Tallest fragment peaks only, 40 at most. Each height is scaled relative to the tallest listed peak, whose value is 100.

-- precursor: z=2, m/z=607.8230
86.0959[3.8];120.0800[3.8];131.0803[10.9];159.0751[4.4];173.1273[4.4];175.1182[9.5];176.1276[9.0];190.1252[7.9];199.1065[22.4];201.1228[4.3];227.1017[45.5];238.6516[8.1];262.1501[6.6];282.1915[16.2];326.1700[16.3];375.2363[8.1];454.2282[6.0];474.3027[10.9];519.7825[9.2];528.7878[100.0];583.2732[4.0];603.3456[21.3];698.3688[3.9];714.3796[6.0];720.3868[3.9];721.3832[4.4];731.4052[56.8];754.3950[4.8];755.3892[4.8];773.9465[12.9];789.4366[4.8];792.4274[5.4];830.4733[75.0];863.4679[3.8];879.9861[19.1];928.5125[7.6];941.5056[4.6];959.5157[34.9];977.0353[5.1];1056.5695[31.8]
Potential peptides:
1. SAPEVQEVLSR | 0.99
Chemical formula: C51H87N15O19; Calculated monoisotopic mass: 1213.6303 Da; Precursor mass error: +1.0 ppm; Bonds covered: 9 of 10; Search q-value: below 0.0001; Protein match: Dense granule protein GRA14 (GRA14, A0A125YK96); Order not shown by the fragments: S1-A2
Annotation:
86.0959[3.8] = immonium L/I;120.0800[3.8] = n/a;131.0803[10.9] = a2;159.0751[4.4] = b2;173.1273[4.4] = int. LS-CO;175.1182[9.5] = y1;176.1276[9.0] = n/a;190.1252[7.9] = n/a;199.1065[22.4] = int. PE-CO;201.1228[4.3] = int. LS;227.1017[45.5] = int. PE;238.6516[8.1] = n/a;262.1501[6.6] = y2;282.1915[16.2] = n/a;326.1700[16.3] = int. PEV;375.2363[8.1] = y3;454.2282[6.0] = int. PEVQ;474.3027[10.9] = y4;519.7825[9.2] = y9-H2O++;528.7878[100.0] = y9++;583.2732[4.0] = int. PEVQE;603.3456[21.3] = y5;698.3688[3.9] = n/a;714.3796[6.0] = y6-NH3;720.3868[3.9] = n/a;721.3832[4.4] = n/a;731.4052[56.8] = y6;754.3950[4.8] = n/a;755.3892[4.8] = n/a;773.9465[12.9] = n/a;789.4366[4.8] = n/a;792.4274[5.4] = n/a;830.4733[75.0] = y7;863.4679[3.8] = n/a;879.9861[19.1] = n/a;928.5125[7.6] = n/a;941.5056[4.6] = y8-H2O;959.5157[34.9] = y8;977.0353[5.1] = n/a;1056.5695[31.8] = y9

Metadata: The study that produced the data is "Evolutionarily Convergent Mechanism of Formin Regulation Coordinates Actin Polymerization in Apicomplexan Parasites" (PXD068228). Sampled organism(s): Toxoplasma gondii ME49. Recorded for this sample: strain: ME49; extract: in-gel tryptic digest. The enzyme used for digestion was trypsin. The data come from Orbitrap Eclipse.